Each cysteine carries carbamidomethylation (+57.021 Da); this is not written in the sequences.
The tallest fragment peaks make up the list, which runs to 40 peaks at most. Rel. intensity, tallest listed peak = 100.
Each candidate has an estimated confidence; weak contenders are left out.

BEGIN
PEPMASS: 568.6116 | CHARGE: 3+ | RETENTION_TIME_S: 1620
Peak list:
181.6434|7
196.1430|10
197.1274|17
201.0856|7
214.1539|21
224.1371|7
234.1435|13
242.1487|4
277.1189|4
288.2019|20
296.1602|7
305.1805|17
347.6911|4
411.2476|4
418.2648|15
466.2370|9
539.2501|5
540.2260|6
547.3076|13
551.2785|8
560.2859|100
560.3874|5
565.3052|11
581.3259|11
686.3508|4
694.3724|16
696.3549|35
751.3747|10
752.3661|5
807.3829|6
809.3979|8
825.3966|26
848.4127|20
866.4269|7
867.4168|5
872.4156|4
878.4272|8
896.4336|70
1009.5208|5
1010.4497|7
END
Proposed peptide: AGTHVVADSGDFEAISK, probability 99%
PTMs: none | Molecular formula: C73H114N20O27 | Monoisotopic mass: 1702.8162 Da | Share of listed intensity explained: 24% | Bonds covered: 9 of 16 | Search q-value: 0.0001 | From protein: Transaldolase NQM1 (NQM1, P53228) | Position in protein: 22-38 | Protein's organism: Saccharomyces cerevisiae | Measured neutral mass: 1702.813 Da | Residues whose order the peaks leave open: A1-V5, A7-D8, A14-I15, S16-K17
Explained peaks: 234.1435 y2 | 347.6911 y6++ | 418.2648 y4 | 466.2370 b5 | 547.3076 y5 | 565.3052 b6 | 694.3724 y6 | 751.3747 b8 | 809.3979 y7 | 848.4127 y8-H2O | 866.4269 y8 | 1010.4497 b11

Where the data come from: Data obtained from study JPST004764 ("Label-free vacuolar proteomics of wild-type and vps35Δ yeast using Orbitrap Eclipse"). Organism: Saccharomyces cerevisiae. The sample: strain: BY4741; material: isolated vacuoles; genotype: vps35 deletion; time: stationary phase. Proteolytic enzyme: trypsin. MS instrument: Orbitrap Eclipse | fragmentation: HCD.